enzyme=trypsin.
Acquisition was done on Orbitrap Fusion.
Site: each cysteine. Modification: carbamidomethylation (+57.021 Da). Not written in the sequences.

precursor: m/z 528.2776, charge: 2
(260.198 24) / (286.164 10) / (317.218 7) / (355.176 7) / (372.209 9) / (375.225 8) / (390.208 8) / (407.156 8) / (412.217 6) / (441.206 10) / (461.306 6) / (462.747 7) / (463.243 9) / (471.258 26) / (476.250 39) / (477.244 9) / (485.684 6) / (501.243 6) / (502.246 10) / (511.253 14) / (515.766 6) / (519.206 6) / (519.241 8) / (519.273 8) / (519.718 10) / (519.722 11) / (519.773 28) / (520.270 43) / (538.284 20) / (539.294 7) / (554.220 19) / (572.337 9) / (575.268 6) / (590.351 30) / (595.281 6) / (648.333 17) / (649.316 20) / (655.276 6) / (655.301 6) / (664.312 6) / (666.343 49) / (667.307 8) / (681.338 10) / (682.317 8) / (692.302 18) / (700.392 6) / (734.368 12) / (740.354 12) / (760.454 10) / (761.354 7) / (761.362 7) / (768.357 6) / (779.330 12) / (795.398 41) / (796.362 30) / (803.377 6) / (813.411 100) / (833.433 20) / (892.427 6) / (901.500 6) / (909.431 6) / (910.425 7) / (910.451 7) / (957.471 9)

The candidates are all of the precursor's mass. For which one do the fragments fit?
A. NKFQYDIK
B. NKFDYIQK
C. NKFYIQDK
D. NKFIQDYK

Answer: A
Matched b and y ion counts: 10 for A, 5 for B, 5 for C and 5 for D.

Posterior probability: 99%
Interpreted peaks:
260.20 → y(2) +IK
375.23 → y(3) +D
538.28 → y(4) +Y
666.34 → y(5) +Q
813.41 → y(6) +F
471.26 → y(7)^2 +K
390.21 → b(3) +NKF
681.34 → b(5) +QY
796.36 → b(6) +D
909.43 → b(7) +I
520.27 → y(4)-H2O
648.33 → y(5)-H2O
649.32 → y(5)-NH3
795.40 → y(6)-H2O
462.75 → y(7)-NH3^2
372.21 → b(3)-H2O
501.24 → b(4)-NH3
664.31 → b(5)-NH3
779.33 → b(6)-NH3
892.43 → b(7)-NH3
519.27 → precursor-H2O^2
519.77 → precursor-NH3^2
407.16 → internal-QYD
554.22 → internal-FQYD